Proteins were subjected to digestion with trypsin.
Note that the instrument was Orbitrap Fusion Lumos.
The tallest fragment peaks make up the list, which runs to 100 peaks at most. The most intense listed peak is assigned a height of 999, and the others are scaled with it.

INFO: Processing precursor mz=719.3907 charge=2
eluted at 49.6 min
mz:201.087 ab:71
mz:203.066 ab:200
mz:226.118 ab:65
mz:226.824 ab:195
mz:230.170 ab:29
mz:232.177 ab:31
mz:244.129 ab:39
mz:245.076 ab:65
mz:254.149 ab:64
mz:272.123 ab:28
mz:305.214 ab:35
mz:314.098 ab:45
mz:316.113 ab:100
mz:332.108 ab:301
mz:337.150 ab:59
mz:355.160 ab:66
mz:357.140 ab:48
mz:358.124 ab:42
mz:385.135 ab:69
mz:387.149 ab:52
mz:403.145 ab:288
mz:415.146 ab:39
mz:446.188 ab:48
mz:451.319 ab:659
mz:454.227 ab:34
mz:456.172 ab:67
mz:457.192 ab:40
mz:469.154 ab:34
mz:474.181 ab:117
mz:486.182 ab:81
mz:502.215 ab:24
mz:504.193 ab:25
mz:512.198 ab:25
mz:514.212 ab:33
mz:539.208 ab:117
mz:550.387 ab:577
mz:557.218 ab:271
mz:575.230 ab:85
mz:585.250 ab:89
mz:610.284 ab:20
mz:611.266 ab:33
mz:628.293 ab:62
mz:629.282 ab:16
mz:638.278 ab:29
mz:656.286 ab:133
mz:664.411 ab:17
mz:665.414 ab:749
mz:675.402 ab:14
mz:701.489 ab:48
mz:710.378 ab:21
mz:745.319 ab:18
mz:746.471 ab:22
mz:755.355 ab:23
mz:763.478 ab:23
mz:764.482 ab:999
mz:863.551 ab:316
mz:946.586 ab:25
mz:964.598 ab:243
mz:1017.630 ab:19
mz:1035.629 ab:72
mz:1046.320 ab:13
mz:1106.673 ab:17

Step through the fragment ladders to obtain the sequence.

Precursor: m/z 719.3907; charge: 2+; neutral mass: 1436.767 Da.

The y ladder begins at 19.018 (water plus a proton) and is read from the C-terminus:
y1 451.319: +432.301 = K(+304.21)
y2 550.387: +99.068 = V
y3 665.414: +115.027 = D
y4 764.482: +99.068 = V
y5 863.551: +99.069 = V
y6 964.598: +101.047 = T
y7 1035.629: +71.031 = A
y8 1106.673: +71.044 = A
MH+ - last y ion: 331.10 = an unread stretch

In the b series, reading runs from the N-terminus and begins at a proton (1.007):
b2 203.066: +202.059 = possibly A + M, or D + S
b3 332.108: +129.042 = E
b4 403.145: +71.037 = A
b5 474.181: +71.036 = A
b6 575.230: +101.049 = T

What the steps support is [gap 202.059]EAATVVDVK[TMTpro]; they leave the rest open.

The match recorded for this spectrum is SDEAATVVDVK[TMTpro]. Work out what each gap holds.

SD weighs 202.059, for the gap of 202.059.
Whole peptide: calculated 1436.768 Da, measured 1436.767.

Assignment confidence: 0.99
Fragment assignments:
m/z 764.482: y4+
m/z 665.414: y3+
m/z 451.319: y1+
m/z 550.387: y2+
m/z 863.551: y5+
m/z 332.108: b3+
m/z 403.145: b4+
m/z 557.218: b6-H2O+
m/z 964.598: y6+
m/z 203.066: b2+
m/z 656.286: b7-H2O+
m/z 474.181: b5+
m/z 316.113: int. DEA
m/z 575.230: b6+
m/z 1035.629: y7+
m/z 201.087: int. EA
m/z 385.135: b4-H2O+
m/z 456.172: b5-H2O+
m/z 226.118: int. AAT-H2O
m/z 245.076: int. DE
m/z 387.149: int. DEAA
m/z 446.188: a5+
m/z 314.098: b3-H2O+
m/z 244.129: int. AAT
m/z 305.214: cleaved tag
m/z 272.123: int. EAA
m/z 946.586: y6-H2O+
m/z 755.355: b8-H2O+
m/z 746.471: y4-H2O+
m/z 710.378: prec-H2O++
m/z 1017.630: y7-H2O+
m/z 1106.673: y8+